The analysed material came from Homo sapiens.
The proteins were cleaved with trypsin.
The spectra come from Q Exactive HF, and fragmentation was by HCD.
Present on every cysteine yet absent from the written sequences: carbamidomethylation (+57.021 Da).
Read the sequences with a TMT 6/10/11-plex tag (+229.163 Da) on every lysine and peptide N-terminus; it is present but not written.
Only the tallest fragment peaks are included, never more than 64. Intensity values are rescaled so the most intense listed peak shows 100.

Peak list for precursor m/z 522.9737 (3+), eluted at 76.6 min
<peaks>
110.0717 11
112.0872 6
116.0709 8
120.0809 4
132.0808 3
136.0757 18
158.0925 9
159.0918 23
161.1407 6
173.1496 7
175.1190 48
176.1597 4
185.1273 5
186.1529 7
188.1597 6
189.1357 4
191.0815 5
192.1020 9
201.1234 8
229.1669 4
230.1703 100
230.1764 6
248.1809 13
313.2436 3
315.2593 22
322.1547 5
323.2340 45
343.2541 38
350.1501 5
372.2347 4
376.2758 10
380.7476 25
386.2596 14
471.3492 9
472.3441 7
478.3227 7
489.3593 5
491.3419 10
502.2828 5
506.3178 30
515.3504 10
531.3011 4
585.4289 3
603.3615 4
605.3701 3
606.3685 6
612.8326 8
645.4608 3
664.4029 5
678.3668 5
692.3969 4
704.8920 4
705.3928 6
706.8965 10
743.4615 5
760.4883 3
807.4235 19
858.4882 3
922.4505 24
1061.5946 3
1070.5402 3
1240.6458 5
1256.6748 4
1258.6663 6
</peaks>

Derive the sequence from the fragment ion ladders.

The precursor m/z of 522.9737 at charge 3+ translates to a neutral mass of 1565.899 Da.

Starting from water plus a proton (19.018), the y series reads from the C-terminus:
y1 175.1190: +156.1012 = R
y3 645.4608: +470.3418 = tentatively K(+229.16) + L/I, order unknown
y4 760.4883: +115.0275 = D
y6 1061.5946: +301.1063 = tentatively D + W, order unknown
Remainder from the last y ion to MH+: 505.31 = tentatively L/I + Y, after taking off the terminal +229.16, order unknown

b fragments, read from the N-terminus, starting with one proton (1.007):
b1 343.2541: +342.2468 = L/I with the terminal +229.16
b2 506.3178: +163.0637 = Y
b3 692.3969: +186.0791 = W
b4 807.4235: +115.0266 = D
b5 922.4505: +115.0270 = D
From the last b ion to the whole peptide (MH+, less water): 626.45 = a gap, left open

Partial sequence: LYWDD<gap 470.3418>R. Any L could be I.

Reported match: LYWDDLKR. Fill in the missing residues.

470.3418 Da is LK[TMT6plex], whose residues add up to 470.342.
Peptide mass: 1565.897 Da (calculated).

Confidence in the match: confident, 99%
Fragment ions:
112.0872 → immonium R-NH3
136.0757 → immonium Y
158.0925 → y1-NH3
159.0918 → immonium W
175.1190 → y1
230.1703 → tag ion
315.2593 → a1
322.1547 → internal YW-CO
323.2340 → y3(2+)
343.2541 → b1
350.1501 → internal YW
372.2347 → y4-NH3(2+)
380.7476 → y4(2+)
471.3492 → internal LK
478.3227 → a2
506.3178 → b2
515.3504 → y2-NH3
531.3011 → y6(2+)
612.8326 → y7(2+)
645.4608 → y3
664.4029 → a3
692.3969 → b3
743.4615 → y4-NH3
760.4883 → y4
807.4235 → b4
858.4882 → y5-NH3
922.4505 → b5
1061.5946 → y6